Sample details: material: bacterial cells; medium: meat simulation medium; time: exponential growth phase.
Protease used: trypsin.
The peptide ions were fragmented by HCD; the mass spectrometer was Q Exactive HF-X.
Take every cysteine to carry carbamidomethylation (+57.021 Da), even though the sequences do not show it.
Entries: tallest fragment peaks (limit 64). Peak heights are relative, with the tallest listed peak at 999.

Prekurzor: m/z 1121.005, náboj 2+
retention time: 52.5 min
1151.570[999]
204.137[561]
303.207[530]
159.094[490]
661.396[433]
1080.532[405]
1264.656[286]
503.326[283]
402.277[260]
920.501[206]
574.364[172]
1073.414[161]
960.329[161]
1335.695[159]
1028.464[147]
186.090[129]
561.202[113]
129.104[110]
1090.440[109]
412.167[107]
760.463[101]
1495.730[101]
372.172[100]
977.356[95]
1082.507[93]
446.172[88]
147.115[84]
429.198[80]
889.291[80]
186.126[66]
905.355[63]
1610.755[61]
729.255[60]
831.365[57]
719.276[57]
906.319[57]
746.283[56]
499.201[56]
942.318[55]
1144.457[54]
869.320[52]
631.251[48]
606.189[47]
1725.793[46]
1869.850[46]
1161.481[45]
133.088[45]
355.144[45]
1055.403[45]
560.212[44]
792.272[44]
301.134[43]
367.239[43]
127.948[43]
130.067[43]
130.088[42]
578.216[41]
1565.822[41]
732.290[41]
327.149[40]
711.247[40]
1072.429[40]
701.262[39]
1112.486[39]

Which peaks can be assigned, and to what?
147.115	y1 +K
204.137	y2 +G
303.207	y3 +V
402.277	y4 +V
503.326	y5 +T
574.364	y6 +A
661.396	y7 +S
760.463	y8 +V
920.501	y9 +C
1080.532	y10 +C
1151.570	y11 +A
1264.656	y12 +I
1335.695	y13 +A
1495.730	y14 +C
1610.755	y15 +D
1725.793	y16 +D
1869.850	y18 +GS
1028.464	y19 2+ +W
186.090	b2 +AN
372.172	b3 +W
429.198	b4 +G
631.251	b6 +SD
746.283	b7 +D
906.319	b8 +C
977.356	b9 +A
1090.440	b10 +I
1161.481	b11 +A
129.104	y1-H2O
130.088	y1-NH3
186.126	y2-H2O
355.144	b3-NH3
412.167	b4-NH3
499.201	b5-NH3
729.255	b7-NH3
889.291	b8-NH3
960.329	b9-NH3
1072.429	b10-H2O
1073.414	b10-NH3
1144.457	b11-NH3
1112.486	precursor-NH3 2+
301.134	NW internal
446.172	WGSD internal
159.094	imm. W

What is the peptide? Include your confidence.
ANWGSDDCAIACCVSATVVGK (99%)

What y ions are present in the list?
y1, y2, y3, y4, y5, y6, y7, y8, y9, y10, y11, y12, y13, y14, y15, y16, y18 and y19.

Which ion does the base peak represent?
Peak at m/z 1151.570, assigned y11: the last 11 residues (ACCVSATVVGK), charge 1+.

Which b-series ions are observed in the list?
b2, b3, b4, b6, b7, b8, b9, b10 and b11.

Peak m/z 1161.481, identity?
m/z 1161.481 is assigned as b11, that is, the first 11 residues (ANWGSDDCAIA), charge 1+.